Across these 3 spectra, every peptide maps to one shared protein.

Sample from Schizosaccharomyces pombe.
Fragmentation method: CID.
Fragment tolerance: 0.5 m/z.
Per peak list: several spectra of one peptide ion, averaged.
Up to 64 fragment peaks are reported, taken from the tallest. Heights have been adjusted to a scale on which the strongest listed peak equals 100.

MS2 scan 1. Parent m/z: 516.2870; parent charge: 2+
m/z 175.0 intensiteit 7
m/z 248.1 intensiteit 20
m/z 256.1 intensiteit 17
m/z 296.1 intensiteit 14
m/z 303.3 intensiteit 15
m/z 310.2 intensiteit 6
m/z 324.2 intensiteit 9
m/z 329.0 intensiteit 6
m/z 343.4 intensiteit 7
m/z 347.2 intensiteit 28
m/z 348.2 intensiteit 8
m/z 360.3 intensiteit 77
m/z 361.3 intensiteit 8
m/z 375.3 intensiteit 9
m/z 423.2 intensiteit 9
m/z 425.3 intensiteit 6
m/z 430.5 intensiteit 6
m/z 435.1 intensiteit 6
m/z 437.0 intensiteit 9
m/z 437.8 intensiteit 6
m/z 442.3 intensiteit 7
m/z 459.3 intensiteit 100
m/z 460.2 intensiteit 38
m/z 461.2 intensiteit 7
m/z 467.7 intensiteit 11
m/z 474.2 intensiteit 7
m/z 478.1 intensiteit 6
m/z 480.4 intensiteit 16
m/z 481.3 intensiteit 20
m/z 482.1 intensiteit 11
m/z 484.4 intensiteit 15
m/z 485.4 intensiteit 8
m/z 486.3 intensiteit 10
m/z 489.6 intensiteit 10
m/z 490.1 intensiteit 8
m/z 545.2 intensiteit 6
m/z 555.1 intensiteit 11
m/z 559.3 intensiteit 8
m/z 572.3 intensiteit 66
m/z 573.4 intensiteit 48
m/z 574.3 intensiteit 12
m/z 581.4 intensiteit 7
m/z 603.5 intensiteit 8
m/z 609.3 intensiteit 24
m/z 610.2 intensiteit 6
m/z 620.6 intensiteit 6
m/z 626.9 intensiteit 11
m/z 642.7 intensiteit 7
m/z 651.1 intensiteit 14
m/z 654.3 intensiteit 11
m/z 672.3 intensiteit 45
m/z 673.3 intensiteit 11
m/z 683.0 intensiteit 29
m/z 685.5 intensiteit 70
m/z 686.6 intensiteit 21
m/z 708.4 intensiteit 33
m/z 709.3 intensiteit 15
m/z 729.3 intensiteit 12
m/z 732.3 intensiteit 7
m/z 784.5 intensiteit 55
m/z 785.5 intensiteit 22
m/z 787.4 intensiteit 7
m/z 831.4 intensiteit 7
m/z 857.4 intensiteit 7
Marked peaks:
175.0	y1+
248.1	b2+
303.3	y2+
347.2	b3+
360.3	y3+
361.3	y3+ isotope
459.3	y4+
572.3	y5+
654.3	b6-H2O+
672.3	b6+
673.3	b6+ isotope
685.5	y6+
686.6	y6+ isotope
729.3	b7+
784.5	y7+
785.5	y7+ isotope
857.4	b8+
Proposed sequence: SC(+57.02)VLIVGQR, 99%

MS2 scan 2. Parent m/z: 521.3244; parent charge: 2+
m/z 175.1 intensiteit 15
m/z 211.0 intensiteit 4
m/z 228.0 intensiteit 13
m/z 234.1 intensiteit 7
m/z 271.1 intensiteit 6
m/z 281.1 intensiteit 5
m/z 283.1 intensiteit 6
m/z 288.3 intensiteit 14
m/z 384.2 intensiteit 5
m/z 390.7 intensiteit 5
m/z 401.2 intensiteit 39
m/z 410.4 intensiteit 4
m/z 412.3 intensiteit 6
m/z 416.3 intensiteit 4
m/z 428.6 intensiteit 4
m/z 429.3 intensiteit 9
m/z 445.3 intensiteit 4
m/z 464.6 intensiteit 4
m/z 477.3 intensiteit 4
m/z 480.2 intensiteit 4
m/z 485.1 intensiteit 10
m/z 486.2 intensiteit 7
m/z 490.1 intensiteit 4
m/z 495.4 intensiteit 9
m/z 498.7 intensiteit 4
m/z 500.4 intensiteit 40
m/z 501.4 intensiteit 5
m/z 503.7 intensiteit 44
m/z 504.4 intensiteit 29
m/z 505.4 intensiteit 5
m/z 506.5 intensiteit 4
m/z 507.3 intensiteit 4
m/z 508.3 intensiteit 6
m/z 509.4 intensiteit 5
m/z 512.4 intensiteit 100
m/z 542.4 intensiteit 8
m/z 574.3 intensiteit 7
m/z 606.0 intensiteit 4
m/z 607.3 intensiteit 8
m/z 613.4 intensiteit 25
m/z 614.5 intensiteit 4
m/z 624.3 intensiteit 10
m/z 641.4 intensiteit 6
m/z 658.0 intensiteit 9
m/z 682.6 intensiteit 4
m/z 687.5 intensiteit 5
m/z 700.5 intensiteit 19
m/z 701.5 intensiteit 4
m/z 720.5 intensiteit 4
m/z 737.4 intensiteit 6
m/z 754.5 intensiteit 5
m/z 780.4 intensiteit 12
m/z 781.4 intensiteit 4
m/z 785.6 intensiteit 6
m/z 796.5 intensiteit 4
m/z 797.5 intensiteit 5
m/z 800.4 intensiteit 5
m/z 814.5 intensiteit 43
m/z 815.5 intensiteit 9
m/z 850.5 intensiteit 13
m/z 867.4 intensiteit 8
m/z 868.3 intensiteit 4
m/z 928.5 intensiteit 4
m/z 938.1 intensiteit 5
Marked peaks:
175.1	y1+
211.0	b2-NH3+
228.0	b2+
271.1	y2-NH3+
288.3	y2+
384.2	y3-NH3+
401.2	y3+
412.3	b4-NH3+
429.3	b4+
500.4	y4+
501.4	y4+ isotope
512.4	precursor-H2O++
542.4	b5+
613.4	y5+
614.5	y5+ isotope
624.3	b6-NH3+
641.4	b6+
700.5	y6+
701.5	y6+ isotope
737.4	b7-NH3+
754.5	b7+
796.5	y7-H2O+
797.5	y7-NH3+
814.5	y7+
815.5	y7+ isotope
850.5	b8-NH3+
867.4	b8+
868.3	b8+ isotope
928.5	y8+
Proposed sequence: LNNSLVLIR, 99%

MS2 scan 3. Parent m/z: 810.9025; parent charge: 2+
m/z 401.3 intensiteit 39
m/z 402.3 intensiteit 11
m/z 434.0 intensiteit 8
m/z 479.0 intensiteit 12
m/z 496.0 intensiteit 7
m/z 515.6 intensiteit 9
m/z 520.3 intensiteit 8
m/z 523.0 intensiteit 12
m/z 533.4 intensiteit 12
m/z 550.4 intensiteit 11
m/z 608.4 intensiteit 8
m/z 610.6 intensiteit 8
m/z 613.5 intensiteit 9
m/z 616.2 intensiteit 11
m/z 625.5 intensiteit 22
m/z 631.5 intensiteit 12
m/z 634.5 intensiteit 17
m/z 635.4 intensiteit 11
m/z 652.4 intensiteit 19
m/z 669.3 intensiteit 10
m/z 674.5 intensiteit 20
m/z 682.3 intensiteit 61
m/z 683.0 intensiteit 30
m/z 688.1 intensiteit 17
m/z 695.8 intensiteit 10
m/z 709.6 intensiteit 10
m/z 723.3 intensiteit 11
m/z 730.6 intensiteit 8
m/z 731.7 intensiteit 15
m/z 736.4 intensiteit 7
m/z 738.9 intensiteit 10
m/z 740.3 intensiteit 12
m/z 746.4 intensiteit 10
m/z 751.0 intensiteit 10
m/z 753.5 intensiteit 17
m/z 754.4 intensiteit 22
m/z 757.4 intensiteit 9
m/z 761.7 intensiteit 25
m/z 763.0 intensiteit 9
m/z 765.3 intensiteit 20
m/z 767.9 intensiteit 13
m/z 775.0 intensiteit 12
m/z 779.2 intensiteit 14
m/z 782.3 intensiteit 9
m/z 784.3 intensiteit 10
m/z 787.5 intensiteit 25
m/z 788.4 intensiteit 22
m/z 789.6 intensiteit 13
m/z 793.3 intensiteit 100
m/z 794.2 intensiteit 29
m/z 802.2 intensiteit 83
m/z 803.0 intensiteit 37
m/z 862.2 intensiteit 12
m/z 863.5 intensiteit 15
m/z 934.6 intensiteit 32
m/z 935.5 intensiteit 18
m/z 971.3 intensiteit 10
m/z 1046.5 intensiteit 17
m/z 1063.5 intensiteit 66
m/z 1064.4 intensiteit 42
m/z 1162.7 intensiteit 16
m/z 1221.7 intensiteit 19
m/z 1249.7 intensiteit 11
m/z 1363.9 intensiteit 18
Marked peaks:
401.3	y3+
402.3	y3+ isotope
625.5	y11++
669.3	b7-H2O+
682.3	y12++
730.6	y6+
787.5	y7+
802.2	precursor-H2O++
863.5	a9+
934.6	y8+
935.5	y8+ isotope
1063.5	y9+
1064.4	y9+ isotope
1162.7	y10+
1249.7	y11+
Proposed sequence: SAVNSVEFGNSKPER, 99%

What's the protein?
Putative ribosomal RNA-processing protein 12 (rrp12, Q9C0X8).

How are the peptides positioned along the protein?
LNNSLVLIR (211-219), SCVLIVGQR (238-246), SAVNSVEFGNSKPER (807-821).

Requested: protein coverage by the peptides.
33 of 1163 residues; coverage 3%.